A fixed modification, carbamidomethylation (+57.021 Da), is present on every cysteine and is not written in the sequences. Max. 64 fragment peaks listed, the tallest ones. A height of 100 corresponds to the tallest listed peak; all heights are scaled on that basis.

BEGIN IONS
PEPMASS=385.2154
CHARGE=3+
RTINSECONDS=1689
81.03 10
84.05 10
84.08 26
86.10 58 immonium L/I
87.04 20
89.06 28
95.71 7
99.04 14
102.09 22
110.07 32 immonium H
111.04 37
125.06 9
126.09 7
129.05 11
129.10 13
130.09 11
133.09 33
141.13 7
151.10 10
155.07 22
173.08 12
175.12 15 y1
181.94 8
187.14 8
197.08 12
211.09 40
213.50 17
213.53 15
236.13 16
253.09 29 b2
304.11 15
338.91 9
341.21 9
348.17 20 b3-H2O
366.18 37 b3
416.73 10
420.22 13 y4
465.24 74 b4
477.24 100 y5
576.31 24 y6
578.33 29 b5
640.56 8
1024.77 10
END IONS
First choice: HDIVLVGGSTR
Estimated probability: 70%
Could also be: HDLVLVGGSTR 30%
I/L variants: identical fragment masses.

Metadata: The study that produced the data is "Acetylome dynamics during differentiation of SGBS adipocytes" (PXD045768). Derived from Homo sapiens. Recorded for this sample: strain: SGBS; material: differentiating adipocytes (cells); treatment: adipogenic differentiation; extract: acetyl-lysine immunoaffinity enriched peptides. The peptides result from digestion with trypsin. Tandem mass spectra were obtained on Q Exactive HF.